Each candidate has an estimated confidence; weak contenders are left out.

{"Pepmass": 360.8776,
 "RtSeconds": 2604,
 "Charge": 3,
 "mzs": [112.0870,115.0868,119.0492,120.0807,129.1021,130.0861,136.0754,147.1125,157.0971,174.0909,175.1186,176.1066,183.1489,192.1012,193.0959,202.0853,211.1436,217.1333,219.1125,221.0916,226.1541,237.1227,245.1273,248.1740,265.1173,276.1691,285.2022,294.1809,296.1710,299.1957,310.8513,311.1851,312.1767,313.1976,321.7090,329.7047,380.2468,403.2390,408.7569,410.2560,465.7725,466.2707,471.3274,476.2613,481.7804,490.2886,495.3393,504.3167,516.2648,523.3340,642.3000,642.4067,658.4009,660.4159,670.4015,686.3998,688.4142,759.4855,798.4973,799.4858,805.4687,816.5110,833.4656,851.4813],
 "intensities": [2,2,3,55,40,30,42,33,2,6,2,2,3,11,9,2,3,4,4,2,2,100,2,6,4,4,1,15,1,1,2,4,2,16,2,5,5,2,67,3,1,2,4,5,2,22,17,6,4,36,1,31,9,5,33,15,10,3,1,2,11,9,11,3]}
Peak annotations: 147.11 [y1 +K], 294.18 [y2 +F], 504.32 [y4 +PL], 660.42 [y5 +R], 759.49 [y6 +V], 380.25 [y6^2+], 816.51 [y7 +G], 408.76 [y7^2+], 490.29 [y8^2+ +Y], 265.12 [b2 +TY], 129.10 [y1-H2O], 130.09 [y1-NH3], 276.17 [y2-H2O], 799.49 [y7-NH3], 481.78 [y8-NH3^2+], 237.12 [a2], 157.10 [internal-GV], 183.15 [internal-PL-CO], 193.10 [internal-YG-CO], 211.14 [internal-PL], 221.09 [internal-YG], 313.20 [internal-GVR], 476.26 [internal-YGVR], 112.09 [Imm-R-NH3], 120.08 [Imm-F], 136.08 [Imm-Y]
Rank 1: TYGVRPLFK (confidence 0.99)
Chemical formula: C52H81N13O12; Calculated mass: 1079.6128 Da; Precursor mass error: -1.7 ppm; Intensity explained: 65%; From protein: Asparagine synthetase [glutamine-hydrolyzing] (ASNS, P08243); Precursor neutral mass: 1079.611 Da

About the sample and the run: Species sampled: Homo sapiens. Acquired with HCD fragmentation.